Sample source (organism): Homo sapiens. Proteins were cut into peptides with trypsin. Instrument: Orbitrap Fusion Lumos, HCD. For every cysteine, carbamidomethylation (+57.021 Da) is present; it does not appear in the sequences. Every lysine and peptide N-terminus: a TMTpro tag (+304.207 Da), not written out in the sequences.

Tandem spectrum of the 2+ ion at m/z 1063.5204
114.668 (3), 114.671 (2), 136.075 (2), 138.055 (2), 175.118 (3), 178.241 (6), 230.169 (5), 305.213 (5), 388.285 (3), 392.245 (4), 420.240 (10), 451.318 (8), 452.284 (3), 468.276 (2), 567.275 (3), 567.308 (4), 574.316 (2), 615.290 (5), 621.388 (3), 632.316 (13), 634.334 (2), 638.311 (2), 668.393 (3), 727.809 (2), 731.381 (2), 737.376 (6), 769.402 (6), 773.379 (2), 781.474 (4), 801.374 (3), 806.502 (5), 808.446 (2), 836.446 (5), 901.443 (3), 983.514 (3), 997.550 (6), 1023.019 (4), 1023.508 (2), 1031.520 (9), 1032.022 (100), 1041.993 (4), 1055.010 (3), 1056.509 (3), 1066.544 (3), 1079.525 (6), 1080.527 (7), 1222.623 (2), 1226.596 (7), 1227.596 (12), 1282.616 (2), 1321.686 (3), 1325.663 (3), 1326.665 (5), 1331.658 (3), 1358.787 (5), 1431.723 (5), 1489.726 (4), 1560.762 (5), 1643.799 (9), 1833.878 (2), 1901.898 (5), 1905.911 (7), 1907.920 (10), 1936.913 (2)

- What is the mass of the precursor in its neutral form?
  It comes to 2125.026 Da, via (m/z − 1.00728) × 2.

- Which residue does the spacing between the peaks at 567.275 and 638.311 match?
  The difference is 71.036, which corresponds to alanine (A), residue mass 71.037.

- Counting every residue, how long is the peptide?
  Residue count: 16.

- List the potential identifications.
  1) DM(ox)AYVFGGAYVPLSCR (near certain)

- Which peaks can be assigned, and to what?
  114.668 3 ?
114.671 2 ?
136.075 2 Imm-Y
138.055 2 ?
175.118 3 y1
178.241 6 ?
230.169 5 ?
305.213 5 intact tag
388.285 3 ?
392.245 4 a1
420.240 10 b1
451.318 8 ?
452.284 3 ?
468.276 2 ?
567.275 3 b2
567.308 4 ?
574.316 2 b3-64
615.290 5 y5-17
621.388 3 ?
632.316 13 y5
634.334 2 ?
638.311 2 b3
668.393 3 ?
727.809 2 ?
731.381 2 y6
737.376 6 b4-64
769.402 6 ?
773.379 2 a4
781.474 4 ?
801.374 3 b4
806.502 5 ?
808.446 2 ?
836.446 5 b5-64
901.443 3 ?
983.514 3 b6-64
997.550 6 ?
1023.019 4 ?
1023.508 2 ?
1031.520 9 precursor-64^2+
1032.022 100 ?
1041.993 4 ?
1055.010 3 precursor-17^2+
1056.509 3 ?
1066.544 3 ?
1079.525 6 y10
1080.527 7 y10 isotope
1222.623 2 ?
1226.596 7 y11
1227.596 12 ?
1282.616 2 ?
1321.686 3 ?
1325.663 3 y12
1326.665 5 ?
1331.658 3 b10-64
1358.787 5 ?
1431.723 5 ?
1489.726 4 ?
1560.762 5 ?
1643.799 9 ?
1833.878 2 ?
1901.898 5 ?
1905.911 7 ?
1907.920 10 ?
1936.913 2 ?